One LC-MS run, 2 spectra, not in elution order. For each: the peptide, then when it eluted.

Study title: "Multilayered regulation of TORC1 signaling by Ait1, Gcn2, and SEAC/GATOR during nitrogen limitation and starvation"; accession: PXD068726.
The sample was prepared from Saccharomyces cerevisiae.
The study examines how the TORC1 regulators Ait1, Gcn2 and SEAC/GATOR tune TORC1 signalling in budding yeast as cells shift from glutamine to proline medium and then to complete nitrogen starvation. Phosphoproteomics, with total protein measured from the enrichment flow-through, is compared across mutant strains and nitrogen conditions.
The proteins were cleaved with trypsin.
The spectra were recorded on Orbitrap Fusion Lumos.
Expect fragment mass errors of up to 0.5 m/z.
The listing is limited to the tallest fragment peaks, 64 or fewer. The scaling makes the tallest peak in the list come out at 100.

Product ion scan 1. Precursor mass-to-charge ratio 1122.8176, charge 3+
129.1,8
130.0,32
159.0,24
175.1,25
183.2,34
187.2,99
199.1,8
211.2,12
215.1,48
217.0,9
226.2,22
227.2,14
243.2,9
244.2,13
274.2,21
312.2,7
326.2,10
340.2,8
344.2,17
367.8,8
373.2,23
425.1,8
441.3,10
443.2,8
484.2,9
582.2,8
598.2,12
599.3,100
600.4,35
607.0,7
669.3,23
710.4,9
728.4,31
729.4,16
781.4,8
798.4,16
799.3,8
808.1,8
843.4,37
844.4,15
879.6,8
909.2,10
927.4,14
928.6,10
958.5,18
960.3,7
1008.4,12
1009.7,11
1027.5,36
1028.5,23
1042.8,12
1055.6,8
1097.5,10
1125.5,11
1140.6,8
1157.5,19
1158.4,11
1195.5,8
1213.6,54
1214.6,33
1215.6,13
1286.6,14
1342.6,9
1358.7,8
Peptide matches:
1) TLEPIPKEENAEEDDESEWS[+79.9663]DDEPEVVR, 99%
Ions assigned:
y1	175.1
y2	274.2
y3	373.2
y5	599.3
y6	728.4
y7	843.4
y8	958.5
y9	1125.5
y16++	1008.4
y22++	1358.7
b2	215.1
b3	344.2
b4	441.3
b14++	798.4
y4-H2O	484.2
y5-NH3	582.2
y6-H2O	710.4
y9-H3PO4	1027.5
y11-H3PO4	1342.6
b3-H2O	326.2
a2 or y3++	187.2
b21-H3PO4++ or y10-H3PO4	1213.6
imm W	159.0
y5 13C	600.4
y6 13C	729.4
y7 13C	844.4
Recorded at 110.4 min

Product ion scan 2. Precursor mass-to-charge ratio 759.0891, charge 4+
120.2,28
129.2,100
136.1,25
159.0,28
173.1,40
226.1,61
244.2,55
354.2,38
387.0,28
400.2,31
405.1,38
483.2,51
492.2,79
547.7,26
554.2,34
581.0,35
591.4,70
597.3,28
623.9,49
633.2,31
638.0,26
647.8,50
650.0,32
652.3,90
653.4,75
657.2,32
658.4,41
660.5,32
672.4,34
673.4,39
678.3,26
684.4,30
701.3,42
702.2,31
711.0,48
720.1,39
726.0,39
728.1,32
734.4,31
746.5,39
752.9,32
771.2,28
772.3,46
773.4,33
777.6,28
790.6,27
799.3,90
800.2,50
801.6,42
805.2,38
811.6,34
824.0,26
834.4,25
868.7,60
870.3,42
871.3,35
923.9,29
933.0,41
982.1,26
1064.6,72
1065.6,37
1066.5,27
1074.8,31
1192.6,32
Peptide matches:
1) RQS[+79.9663]EAFAGQNEDEADLKDDGSVVSGSNK, 99%
Ions assigned:
y4	405.1
y5	492.2
y6	591.4
y8	777.6
y9	834.4
y11	1064.6
y12	1192.6
y12++	597.3
y14++	711.0
y15++	746.5
y17++	868.7
y18++	933.0
y19+++	660.5
b5	652.3
b6	799.3
b6++	400.2
b7	870.3
b11++	650.0
y18-H2O++	923.9
b3-H3PO4	354.2
b4-H3PO4	483.2
b7-H3PO4++	387.0
b12-H3PO4++	658.4
a1 or y1-H2O	129.2
b7-H3PO4 or b13++	772.3
imm F	120.2
b6 13C	800.2
y11 13C	1065.6
Recorded at 82.4 min